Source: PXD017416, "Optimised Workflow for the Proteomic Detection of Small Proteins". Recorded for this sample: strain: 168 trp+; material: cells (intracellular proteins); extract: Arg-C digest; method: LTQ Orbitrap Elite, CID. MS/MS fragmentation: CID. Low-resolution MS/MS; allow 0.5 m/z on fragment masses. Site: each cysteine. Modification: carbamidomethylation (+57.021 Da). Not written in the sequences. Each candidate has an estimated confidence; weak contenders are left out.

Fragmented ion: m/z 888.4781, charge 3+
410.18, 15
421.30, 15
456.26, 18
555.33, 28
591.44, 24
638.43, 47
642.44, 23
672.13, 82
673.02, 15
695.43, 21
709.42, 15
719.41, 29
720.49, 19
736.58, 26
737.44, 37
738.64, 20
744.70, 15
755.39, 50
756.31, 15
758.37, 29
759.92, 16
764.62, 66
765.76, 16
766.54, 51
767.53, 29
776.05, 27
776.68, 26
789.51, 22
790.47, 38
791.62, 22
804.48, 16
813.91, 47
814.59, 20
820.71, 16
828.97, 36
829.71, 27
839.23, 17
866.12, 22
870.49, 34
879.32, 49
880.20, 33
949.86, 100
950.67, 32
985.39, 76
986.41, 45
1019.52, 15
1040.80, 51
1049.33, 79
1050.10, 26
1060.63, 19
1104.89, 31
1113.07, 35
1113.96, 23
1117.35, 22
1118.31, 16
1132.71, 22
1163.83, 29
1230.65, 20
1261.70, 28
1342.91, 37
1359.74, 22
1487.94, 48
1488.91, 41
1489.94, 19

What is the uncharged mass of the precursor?
2662.412 Da, found by subtracting 1.00728 from the m/z and multiplying the difference by 3.

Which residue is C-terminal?
Arginine (R).

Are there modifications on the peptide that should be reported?
Yes, this peptide carries cyclisation to pyroglutamate on the N-terminus.

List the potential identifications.
[-17.0265]-QILTQQALQEGKPENIVAKMVEGR
Match probability: 99%

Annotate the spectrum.
y17^2 (949.86), y12^2 (672.13), y19^2 (1049.33), y18^2 (985.39), y14^2 (764.62), b7 (766.54), b8 or b16-18^2 (879.32), y22^3 (813.91), y7 (790.47), y12 (1342.91), y15^2 (828.97), y20^2 (1113.07), b7 13C (767.53), y6 (719.41), y21^2 (1163.83), y5 (591.44), y7 13C (791.62), b6 (695.43), b4-18 (421.30)

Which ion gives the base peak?
Identity of m/z 949.86: y17^2 - the last 17 residues (LQEGKPENIVAKMVEGR), charge 2+.

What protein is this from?
Elongation factor Ts (tsf, P80700), residues 207 to 230.

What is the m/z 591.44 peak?
That peak, m/z 591.44, is y5: the last 5 residues (MVEGR), charge 1+.